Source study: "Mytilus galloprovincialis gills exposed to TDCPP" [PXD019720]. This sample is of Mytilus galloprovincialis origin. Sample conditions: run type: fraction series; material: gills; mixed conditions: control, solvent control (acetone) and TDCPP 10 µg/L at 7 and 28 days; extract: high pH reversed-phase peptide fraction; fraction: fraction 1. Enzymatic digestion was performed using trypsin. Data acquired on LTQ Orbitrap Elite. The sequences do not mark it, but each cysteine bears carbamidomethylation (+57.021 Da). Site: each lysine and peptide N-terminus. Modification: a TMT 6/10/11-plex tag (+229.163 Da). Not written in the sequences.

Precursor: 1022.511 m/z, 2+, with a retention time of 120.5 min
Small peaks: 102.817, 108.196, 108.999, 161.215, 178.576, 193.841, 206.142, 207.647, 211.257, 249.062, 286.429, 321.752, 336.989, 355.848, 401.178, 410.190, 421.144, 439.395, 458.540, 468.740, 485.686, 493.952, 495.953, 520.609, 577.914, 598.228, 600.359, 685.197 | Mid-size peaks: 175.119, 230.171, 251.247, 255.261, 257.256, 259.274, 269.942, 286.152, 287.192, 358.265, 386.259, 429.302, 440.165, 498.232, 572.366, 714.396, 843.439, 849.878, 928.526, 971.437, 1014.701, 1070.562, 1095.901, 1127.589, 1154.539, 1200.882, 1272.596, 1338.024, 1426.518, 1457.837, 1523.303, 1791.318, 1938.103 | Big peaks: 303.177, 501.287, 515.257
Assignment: GVDVNELNGISSDPDQR
Chance of being right: 0.99
Modifications: only the fixed ones
Molecular formula: C81[13C]4H139N24[15N]O33
Calculated mass: 2043.0072 Da
Intensity explained: 45%
Backbone bonds with an ion: 11 of 16
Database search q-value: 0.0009
Precursor neutral mass: 2043.007 Da
Labelled peaks:
m/z 175.119: y1
m/z 303.177: y2
m/z 515.257: y4
m/z 287.192: b1
m/z 386.259: b2
m/z 501.287: b3
m/z 600.359: b4
m/z 714.396: b5
m/z 843.439: b6
m/z 1070.562: b8
m/z 1127.589: b9
m/z 286.152: y2-NH3
m/z 401.178: y3-NH3
m/z 498.232: y4-NH3
m/z 358.265: a2
m/z 230.171: tag ion